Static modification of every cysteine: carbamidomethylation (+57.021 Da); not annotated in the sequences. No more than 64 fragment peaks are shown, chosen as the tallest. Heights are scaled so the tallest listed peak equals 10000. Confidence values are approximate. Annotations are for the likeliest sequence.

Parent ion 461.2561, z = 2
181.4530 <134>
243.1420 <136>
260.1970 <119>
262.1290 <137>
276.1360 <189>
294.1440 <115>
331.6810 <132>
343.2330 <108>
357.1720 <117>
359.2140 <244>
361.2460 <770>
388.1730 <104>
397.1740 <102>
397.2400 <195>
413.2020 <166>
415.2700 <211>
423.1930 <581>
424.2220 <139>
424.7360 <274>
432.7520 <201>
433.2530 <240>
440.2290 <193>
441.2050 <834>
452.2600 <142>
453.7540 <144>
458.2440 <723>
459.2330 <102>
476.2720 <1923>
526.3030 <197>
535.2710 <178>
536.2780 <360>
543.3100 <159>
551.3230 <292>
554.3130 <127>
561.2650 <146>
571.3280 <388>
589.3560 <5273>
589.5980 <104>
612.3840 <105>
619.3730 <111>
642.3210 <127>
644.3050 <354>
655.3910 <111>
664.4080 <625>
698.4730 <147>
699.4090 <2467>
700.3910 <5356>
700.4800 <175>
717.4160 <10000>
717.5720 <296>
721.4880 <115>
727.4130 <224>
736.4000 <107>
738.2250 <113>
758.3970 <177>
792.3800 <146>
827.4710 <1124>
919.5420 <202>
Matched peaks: 260.20 is y(2), 361.25 is y(3), 476.27 is y(4), 589.36 is y(5), 717.42 is y(6), 359.21 is y(6)(2+), 561.27 is b(5), 343.23 is y(3)-H2O, 699.41 is y(6)-H2O, 700.39 is y(6)-NH3, 644.31 is b(6)-H2O, 276.14 is FQ internal
Sequence: GFQIDTIK
Match confidence: almost certain
Error: +1.0 ppm
Explained intensity: 71%
Bonds covered: 5 of 7
Stretches of unproven order: G1-F2, I7-K8

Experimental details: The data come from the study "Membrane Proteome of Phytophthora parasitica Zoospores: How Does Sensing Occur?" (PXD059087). The analysed material came from Phytophthora nicotianae. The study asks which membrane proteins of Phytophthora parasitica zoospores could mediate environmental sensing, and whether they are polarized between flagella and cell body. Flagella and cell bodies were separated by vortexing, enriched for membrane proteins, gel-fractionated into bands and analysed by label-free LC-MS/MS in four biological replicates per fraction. The protein sample was treated with trypsin for digestion. Note that the instrument was timsTOF Pro.